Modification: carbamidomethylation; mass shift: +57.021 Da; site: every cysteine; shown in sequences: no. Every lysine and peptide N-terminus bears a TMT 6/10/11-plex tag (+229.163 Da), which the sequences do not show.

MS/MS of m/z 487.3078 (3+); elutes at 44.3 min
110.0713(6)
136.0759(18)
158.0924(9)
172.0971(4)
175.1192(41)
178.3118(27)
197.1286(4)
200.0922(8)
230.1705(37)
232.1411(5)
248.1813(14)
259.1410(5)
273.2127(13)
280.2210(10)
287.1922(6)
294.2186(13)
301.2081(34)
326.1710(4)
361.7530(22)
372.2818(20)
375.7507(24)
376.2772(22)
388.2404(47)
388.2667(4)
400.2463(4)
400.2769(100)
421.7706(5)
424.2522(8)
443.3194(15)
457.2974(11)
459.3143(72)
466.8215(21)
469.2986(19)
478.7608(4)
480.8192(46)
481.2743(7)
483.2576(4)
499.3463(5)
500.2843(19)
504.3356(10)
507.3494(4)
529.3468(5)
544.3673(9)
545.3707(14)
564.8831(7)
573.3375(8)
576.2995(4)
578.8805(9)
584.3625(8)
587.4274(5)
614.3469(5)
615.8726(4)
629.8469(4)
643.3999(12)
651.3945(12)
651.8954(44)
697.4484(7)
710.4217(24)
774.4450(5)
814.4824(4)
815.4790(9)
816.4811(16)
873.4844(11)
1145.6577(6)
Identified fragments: {"175.1192": "y1 +R", "500.2843": "y4 +PVE", "710.4217": "y6 +PL", "873.4844": "y7 +Y", "587.4274": "b1 +K", "294.2186": "b1 2+", "375.7507": "b2 2+ +Y", "480.8192": "b4 2+ +PL", "529.3468": "b5 2+ +P", "578.8805": "b6 2+ +V", "643.3999": "b7 2+ +E", "158.0924": "y1-NH3", "483.2576": "y4-NH3", "326.1710": "internal-PVE", "136.0759": "Imm-Y", "230.1705": "cleaved tag"}
Candidates:
  KYPLPVER - 0.99
Modifications: only the fixed ones | Elemental formula: C63[13C]8H116N14[15N]2O16 | Theoretical neutral mass: 1458.8964 Da | Error: +3.5 ppm | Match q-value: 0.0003 | Observed mass: 1458.902 Da | Order not shown by the fragments: P3-L4

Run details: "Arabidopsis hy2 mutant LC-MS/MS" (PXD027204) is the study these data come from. The sample comes from Arabidopsis thaliana. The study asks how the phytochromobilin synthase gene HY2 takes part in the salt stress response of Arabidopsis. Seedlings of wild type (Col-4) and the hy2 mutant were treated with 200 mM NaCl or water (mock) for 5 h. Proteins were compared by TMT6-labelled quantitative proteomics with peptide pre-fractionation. Recorded for this sample: strain: Col-4; material: seedlings; genotype: wild type; medium: half-strength Murashige and Skoog, 1% sucrose, agar; fraction: 5. The proteins had been digested by trypsin. Peptides were fragmented with HCD and the spectra were recorded on Orbitrap Fusion Lumos.